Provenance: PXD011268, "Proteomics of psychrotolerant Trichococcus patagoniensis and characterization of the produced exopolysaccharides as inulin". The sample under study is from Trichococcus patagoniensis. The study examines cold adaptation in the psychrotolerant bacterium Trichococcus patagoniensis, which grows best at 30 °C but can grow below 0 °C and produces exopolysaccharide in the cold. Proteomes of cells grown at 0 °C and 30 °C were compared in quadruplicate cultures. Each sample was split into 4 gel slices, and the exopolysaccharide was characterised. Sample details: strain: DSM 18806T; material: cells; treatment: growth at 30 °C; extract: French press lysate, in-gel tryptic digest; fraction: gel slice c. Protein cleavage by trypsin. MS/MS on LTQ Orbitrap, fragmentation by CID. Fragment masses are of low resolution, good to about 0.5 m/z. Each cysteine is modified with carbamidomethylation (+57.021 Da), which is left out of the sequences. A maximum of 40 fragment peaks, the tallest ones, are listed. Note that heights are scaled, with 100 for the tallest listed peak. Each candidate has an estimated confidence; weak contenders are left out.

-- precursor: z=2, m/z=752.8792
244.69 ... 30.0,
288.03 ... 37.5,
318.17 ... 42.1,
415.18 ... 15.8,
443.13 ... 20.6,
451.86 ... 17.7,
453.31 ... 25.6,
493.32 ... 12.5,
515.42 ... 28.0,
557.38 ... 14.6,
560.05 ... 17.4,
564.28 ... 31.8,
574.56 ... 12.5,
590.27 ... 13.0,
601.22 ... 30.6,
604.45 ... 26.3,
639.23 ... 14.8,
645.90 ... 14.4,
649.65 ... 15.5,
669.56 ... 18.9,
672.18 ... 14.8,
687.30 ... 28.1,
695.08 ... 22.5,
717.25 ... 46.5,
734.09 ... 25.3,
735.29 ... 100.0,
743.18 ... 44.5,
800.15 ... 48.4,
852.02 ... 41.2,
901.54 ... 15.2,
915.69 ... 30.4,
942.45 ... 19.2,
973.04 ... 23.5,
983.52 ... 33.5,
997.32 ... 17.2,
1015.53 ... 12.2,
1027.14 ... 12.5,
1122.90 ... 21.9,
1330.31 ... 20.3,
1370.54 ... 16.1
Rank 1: (ac)-M(ox)GNENTLATNIIR, probability 99%
Modifications: acetylation on the N-terminus and oxidation on M1
Precursor error: +5.8 ppm
Ion assignments: 288.03: y2 | 515.42: y4 | 687.30: y6 | 800.15: y7 or b7-H2O | 901.54: y8 | 1015.53: y9 | 1330.31: b12